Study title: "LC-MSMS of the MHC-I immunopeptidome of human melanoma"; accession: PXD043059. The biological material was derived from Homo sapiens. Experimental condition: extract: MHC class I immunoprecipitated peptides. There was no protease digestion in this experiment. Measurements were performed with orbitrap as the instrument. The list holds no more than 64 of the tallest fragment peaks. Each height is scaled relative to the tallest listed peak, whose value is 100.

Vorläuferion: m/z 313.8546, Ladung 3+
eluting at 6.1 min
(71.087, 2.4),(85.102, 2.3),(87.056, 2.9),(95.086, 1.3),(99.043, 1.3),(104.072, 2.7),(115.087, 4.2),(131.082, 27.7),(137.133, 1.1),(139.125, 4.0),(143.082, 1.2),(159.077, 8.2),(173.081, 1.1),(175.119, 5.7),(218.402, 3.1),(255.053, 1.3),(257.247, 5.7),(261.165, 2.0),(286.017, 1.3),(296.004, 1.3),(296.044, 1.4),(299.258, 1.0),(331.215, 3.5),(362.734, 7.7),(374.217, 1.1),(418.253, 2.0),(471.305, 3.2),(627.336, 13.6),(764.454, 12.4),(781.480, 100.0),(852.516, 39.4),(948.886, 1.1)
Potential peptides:
  SAGPRPKAR (prob. 98%)
Theoretical neutral mass: 938.5410 Da; Intensity explained: 78%; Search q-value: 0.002; Protein match: Tastin (TROAP, Q12815); Location: 65-73; Measured neutral mass: 938.542 Da; Order not shown by the fragments: P4-R5, P6-A8
Fragment matches:
(71.087, 2.4) <?>,(85.102, 2.3) <?>,(87.056, 2.9) <?>,(95.086, 1.3) <?>,(99.043, 1.3) <?>,(104.072, 2.7) <?>,(115.087, 4.2) <?>,(131.082, 27.7) <a2>,(137.133, 1.1) <?>,(139.125, 4.0) <?>,(143.082, 1.2) <?>,(159.077, 8.2) <b2>,(173.081, 1.1) <?>,(175.119, 5.7) <y1>,(218.402, 3.1) <?>,(255.053, 1.3) <?>,(257.247, 5.7) <?>,(261.165, 2.0) <y7+++>,(286.017, 1.3) <?>,(296.004, 1.3) <?>,(296.044, 1.4) <?>,(299.258, 1.0) <?>,(331.215, 3.5) <?>,(362.734, 7.7) <y6++>,(374.217, 1.1) <b8-H2O++>,(418.253, 2.0) <y8-NH3++>,(471.305, 3.2) <y4>,(627.336, 13.6) <?>,(764.454, 12.4) <y7-NH3>,(781.480, 100.0) <y7>,(852.516, 39.4) <y8>,(948.886, 1.1) <?>